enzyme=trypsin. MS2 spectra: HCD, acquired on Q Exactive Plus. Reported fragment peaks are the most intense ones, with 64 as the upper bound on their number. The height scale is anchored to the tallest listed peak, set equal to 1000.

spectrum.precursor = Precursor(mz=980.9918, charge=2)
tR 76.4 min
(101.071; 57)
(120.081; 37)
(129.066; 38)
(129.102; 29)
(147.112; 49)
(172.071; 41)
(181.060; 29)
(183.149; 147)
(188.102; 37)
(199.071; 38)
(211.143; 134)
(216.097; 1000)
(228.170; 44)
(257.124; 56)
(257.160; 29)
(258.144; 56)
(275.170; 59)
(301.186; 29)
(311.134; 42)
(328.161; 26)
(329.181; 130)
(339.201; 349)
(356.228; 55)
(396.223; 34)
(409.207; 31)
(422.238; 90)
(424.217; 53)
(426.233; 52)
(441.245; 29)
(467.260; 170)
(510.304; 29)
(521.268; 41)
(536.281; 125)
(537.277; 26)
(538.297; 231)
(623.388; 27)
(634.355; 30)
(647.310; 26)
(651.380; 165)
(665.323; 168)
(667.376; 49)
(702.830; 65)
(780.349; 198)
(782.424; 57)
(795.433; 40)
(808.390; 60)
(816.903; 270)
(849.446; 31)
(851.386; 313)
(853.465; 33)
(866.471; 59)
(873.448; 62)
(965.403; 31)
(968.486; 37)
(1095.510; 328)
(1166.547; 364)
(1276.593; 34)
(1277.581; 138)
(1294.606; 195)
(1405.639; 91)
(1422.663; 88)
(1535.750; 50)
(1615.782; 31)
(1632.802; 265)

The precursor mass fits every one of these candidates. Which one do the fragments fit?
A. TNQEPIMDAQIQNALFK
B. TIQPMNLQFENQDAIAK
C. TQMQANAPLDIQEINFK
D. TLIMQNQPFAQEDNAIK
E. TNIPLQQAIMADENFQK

Candidate E: TNIPLQQAIMADENFQK. Series b and y, matched ions: 3 for A, 1 for B, 1 for C, 1 for D and 21 for E.

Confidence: confident
Annotation:
y1: 147.112
y2: 275.170
y3: 422.238
y4: 536.281
y5: 665.323
y6: 780.349
y7: 851.386
y9: 1095.510
y10: 1166.547
y11: 1294.606
y12: 1422.663
y13: 1535.750
y14: 1632.802
y14^2: 816.903
y15^2: 873.448
b2: 216.097
b3: 329.181
b4: 426.233
b6: 667.376
b7: 795.433
b8: 866.471
y1-18: 129.102
y2-18: 257.160
y2-17: 258.144
y5-18: 647.310
y8-17: 965.403
y11-18: 1276.593
y11-17: 1277.581
y12-17: 1405.639
y12-18^2: 702.830
y14-17: 1615.782
y14-17^2: 808.390
b2-17: 199.071
b4-17: 409.207
b8-17: 849.446
a2: 188.102
a3: 301.186
int IP-28: 183.149
int IP: 211.143
int QQ: 257.124
int QQA: 328.161
int PLQ: 339.201
int LQQA: 441.245
int PLQQ: 467.260
int PLQQA: 538.297
int PLQQAI: 651.380
imm Q: 101.071
imm F: 120.081